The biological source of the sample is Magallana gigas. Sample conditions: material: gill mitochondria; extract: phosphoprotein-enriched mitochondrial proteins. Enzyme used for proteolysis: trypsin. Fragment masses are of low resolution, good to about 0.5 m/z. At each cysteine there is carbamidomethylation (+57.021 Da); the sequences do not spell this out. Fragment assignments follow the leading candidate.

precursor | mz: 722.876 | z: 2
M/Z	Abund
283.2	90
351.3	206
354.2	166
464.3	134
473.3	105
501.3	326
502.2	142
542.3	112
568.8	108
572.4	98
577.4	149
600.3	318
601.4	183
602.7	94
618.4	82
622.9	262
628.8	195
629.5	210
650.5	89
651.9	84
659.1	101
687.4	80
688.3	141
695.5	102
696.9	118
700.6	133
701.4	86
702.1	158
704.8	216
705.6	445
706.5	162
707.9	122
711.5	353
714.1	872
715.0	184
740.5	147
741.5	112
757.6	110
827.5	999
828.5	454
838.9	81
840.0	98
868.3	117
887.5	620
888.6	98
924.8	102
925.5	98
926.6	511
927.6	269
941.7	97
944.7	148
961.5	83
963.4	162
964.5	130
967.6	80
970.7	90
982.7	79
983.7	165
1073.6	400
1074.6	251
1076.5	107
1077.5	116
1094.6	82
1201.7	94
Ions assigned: 351.3 = y(3), 464.3 = y(4), 577.4 = y(5), 740.5 = y(6), 827.5 = y(7), 926.6 = y(8), 1073.6 = y(9), 1201.7 = y(11), 618.4 = b(6), 705.6 = b(7), 1094.6 = b(10), 283.2 = b(3)-H2O, 354.2 = b(4)-H2O, 501.3 = b(5)-H2O, 600.3 = b(6)-H2O, 687.4 = b(7)-H2O, 688.3 = b(7)-NH3, 963.4 = b(9)-H2O, 1076.5 = b(10)-H2O, 1077.5 = b(10)-NH3, 714.1 = parent-H2O++, 706.5 = b(7) iso1, 828.5 = y(7) iso1, 927.6 = y(8) iso1, 1074.6 = y(9) iso1
Possible sequences: {"ENGAFVSYLLFGK": "99%"}
Mods: none
Molecular formula: C69H101N15O19
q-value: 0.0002
Observed mass: 1443.737 Da